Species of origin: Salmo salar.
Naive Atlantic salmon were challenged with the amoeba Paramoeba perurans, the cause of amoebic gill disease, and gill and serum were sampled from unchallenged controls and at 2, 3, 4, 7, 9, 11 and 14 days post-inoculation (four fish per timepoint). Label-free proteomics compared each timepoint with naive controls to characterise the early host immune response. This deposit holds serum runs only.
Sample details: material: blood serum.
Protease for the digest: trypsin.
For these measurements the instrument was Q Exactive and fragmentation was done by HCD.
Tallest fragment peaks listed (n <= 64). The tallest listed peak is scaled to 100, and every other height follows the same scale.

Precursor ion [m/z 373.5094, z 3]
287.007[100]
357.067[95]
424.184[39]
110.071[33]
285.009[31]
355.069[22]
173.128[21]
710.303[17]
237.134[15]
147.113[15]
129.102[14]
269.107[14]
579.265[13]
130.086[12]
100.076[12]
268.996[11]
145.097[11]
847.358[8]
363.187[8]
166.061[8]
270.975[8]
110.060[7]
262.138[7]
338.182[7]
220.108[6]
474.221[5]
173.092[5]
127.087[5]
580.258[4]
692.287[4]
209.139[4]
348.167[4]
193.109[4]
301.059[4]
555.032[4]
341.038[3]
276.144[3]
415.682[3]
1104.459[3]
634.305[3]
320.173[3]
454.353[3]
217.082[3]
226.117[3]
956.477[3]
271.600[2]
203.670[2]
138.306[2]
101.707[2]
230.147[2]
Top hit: ATVHMSETDK
Confidence: 0.99
Modifications: none
Elemental formula: C45H75N13O18S
Calculated monoisotopic mass: 1117.5074 Da
Matched intensity: 33%
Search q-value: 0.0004
From protein: Kininogen (LOC106584303, A0A1S3PBB7)
Residues: 117-126
Measured neutral mass: 1117.506 Da
Stretches of unproven order: A1-T2, S6-E7
Peak annotations: 110.071 immonium H | 129.102 y1-H2O | 130.086 y1-NH3 | 145.097 a2 | 147.113 y1 | 173.092 b2 | 262.138 y2 | 320.173 TVH-H2O internal | 338.182 TVH internal | 363.187 y3 | 424.184 y7++ | 474.221 y4-H2O | 579.265 y5 | 692.287 y6-H2O | 710.303 y6 | 847.358 y7